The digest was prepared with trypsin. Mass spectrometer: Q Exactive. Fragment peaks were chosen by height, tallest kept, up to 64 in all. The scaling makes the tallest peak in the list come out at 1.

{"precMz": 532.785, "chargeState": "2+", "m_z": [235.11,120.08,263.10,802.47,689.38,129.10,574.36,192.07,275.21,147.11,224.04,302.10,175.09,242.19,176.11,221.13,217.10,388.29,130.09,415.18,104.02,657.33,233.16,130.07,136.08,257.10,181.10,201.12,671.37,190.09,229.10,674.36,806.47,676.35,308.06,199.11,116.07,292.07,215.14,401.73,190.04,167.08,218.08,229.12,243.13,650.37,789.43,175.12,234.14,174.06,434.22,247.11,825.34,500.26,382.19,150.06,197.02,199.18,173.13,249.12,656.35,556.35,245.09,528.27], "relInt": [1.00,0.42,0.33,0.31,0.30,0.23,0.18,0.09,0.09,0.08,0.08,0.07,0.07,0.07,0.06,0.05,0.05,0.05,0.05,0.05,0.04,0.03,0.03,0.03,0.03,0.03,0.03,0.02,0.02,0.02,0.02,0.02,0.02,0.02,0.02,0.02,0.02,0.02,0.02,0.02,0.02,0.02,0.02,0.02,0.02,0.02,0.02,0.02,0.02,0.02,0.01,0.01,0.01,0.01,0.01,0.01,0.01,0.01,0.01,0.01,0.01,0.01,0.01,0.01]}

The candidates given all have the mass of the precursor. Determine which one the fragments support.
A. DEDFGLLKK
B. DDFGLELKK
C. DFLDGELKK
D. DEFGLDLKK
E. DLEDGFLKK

Option: C; peptide: DFLDGELKK.

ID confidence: 99%
Peaks accounted for:
- y1, 147.11
- y2, 275.21
- y3, 388.29
- y5, 574.36
- y6, 689.38
- y7, 802.47
- y7²⁺, 401.73
- b2, 263.10
- y1-H2O, 129.10
- y1-NH3, 130.09
- y5-H2O, 556.35
- y6-H2O, 671.37
- b2-H2O, 245.09
- a2, 235.11
- int. EL-CO, 215.14
- int. LK, 242.19
- int. EL, 243.13
- int. DGE, 302.10
- int. LDGE, 415.18
- imm F, 120.08